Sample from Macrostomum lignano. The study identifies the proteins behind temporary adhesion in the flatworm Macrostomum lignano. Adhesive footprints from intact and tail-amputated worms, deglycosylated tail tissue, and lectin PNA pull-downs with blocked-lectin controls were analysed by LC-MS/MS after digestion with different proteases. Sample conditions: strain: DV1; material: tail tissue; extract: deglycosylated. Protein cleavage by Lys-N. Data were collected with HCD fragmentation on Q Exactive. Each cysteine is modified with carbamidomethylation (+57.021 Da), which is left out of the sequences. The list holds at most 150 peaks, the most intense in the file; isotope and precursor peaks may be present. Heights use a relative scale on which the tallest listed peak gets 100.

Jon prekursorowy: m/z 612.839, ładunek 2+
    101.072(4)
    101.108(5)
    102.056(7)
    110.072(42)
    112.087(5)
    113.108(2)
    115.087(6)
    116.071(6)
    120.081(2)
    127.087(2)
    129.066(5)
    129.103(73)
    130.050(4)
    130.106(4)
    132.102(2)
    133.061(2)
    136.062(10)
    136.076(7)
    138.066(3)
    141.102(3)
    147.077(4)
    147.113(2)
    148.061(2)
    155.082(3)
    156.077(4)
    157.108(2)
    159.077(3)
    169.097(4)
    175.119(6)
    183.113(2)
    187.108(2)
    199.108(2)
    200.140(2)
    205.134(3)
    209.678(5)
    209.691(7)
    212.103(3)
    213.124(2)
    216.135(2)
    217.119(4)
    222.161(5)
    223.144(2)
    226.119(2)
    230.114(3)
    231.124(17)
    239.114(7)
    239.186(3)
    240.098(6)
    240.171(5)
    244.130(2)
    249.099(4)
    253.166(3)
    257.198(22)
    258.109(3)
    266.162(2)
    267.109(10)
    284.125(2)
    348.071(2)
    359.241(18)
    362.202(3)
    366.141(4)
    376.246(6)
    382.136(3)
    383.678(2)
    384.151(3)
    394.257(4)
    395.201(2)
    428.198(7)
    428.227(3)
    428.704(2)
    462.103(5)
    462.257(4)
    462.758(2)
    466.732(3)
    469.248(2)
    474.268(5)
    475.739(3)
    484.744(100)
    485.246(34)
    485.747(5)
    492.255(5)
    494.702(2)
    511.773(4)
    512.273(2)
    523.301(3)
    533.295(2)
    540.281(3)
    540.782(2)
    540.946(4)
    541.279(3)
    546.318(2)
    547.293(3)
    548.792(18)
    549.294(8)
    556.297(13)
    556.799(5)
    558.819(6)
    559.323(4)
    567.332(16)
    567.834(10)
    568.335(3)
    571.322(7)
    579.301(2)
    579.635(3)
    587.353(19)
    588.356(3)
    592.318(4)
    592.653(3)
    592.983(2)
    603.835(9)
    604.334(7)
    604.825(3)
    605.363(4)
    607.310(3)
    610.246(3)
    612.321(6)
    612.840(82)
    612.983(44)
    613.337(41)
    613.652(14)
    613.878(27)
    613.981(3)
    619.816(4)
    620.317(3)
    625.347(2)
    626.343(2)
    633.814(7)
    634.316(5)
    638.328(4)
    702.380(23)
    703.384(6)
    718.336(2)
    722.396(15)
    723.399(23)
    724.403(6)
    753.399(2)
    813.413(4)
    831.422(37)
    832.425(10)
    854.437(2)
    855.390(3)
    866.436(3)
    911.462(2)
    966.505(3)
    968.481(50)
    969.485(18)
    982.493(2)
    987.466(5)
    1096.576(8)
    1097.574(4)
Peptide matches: {"KKHEDLDRAI": "99%"}
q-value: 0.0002; Observed mass: 1223.663 Da; Residues whose order the peaks leave open: none
Fragment assignments: 101.11 is a(1) | 102.06 is immonium E | 110.07 is immonium H | 112.09 is immonium R-NH3 | 132.10 is y(1) | 239.11 is internal HE-CO | 239.19 is b(2)-H2O | 240.17 is b(2)-NH3 | 249.10 is internal HE-H2O | 257.20 is b(2) | 266.16 is internal KH | 267.11 is internal HE | 359.24 is y(3) | 376.25 is b(3)-H2O | 382.14 is internal HED | 394.26 is b(3) | 474.27 is y(4) | 475.74 is y(8)-H2O^2 | 484.74 is y(8)^2 | 485.25 is y(8)^2 13C | 485.75 is y(8)^2 13C2 | 511.77 is b(8)^2 | 512.27 is b(8)^2 13C | 523.30 is b(4) | 540.28 is y(9)-NH3^2 | 540.78 is y(9)-NH3^2 13C | 547.29 is b(9)^2 | 548.79 is y(9)^2 | 549.29 is y(9)^2 13C | 587.35 is y(5) | 588.36 is y(5) 13C | 603.84 is precursor-H2O^2 | 604.33 is precursor-H2O^2 13C | 612.84 is precursor^2 | 613.34 is precursor^2 13C | 638.33 is b(5) | 702.38 is y(6) | 703.38 is y(6) 13C | 813.41 is y(7)-H2O | 831.42 is y(7) | 832.43 is y(7) 13C | 866.44 is b(7) | 968.48 is y(8) | 969.49 is y(8) 13C | 1096.58 is y(9) | 1097.57 is y(9) 13C